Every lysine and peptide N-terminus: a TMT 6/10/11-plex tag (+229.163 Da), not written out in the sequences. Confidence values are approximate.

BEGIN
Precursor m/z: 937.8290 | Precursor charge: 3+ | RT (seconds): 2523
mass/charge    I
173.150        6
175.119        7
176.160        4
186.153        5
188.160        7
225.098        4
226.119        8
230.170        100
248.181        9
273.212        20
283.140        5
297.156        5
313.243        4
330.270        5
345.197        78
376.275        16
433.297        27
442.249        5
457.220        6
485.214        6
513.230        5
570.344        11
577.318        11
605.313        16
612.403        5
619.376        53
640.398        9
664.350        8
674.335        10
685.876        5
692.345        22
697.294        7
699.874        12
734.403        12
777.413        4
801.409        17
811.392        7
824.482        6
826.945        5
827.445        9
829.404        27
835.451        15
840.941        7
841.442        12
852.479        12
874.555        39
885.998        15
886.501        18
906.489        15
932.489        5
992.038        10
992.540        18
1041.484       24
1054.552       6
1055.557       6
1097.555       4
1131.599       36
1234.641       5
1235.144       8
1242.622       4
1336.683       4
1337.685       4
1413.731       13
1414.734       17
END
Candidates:
1) DPYSHPDKPGQPQATDWGK, probability 99%
PTMs: only the fixed ones
Error: +2.0 ppm
Explained intensity: 79%
Bonds covered: 14 of 18
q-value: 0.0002
From protein: Bent, isoform F (bt, D1YSG0)
Residues: 5465-5483
Measured neutral mass: 2810.465 Da
Order taken from the database: P6-D7, P9-Q11, P12-Q13
Peak annotations:
225.098 → SH internal
226.119 → QP internal
230.170 → whole tag
283.140 → PGQ internal
297.156 → PQA internal
345.197 → b_1
376.275 → y_1
433.297 → y_2
442.249 → b_2
485.214 → PYSH internal
513.230 → PQATD internal
570.344 → PDK internal
577.318 → a_3
605.313 → b_3
619.376 → y_3
640.398 → KPGQ internal
664.350 → a_4
674.335 → b_4-H2O
692.345 → b_4
697.294 → PYSHPD internal
699.874 → b_8²⁺
734.403 → y_4
801.409 → a_5
811.392 → b_5-H2O
829.404 → b_5
835.451 → y_5
840.941 → b_11²⁺
841.442 → b_11²⁺ isotope
852.479 → PDKPGQ internal
885.998 → y_12²⁺
886.501 → y_12²⁺ isotope
906.489 → y_6
992.038 → y_14²⁺
992.540 → y_14²⁺ isotope
1041.484 → b_7
1131.599 → y_8
1242.622 → y_9-NH3
1413.731 → y_11
1414.734 → y_11 isotope

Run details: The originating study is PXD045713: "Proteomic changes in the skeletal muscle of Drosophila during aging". The sample comes from Drosophila melanogaster. The proteins were cleaved with trypsin. Which instrument and fragmentation? Orbitrap Fusion and HCD.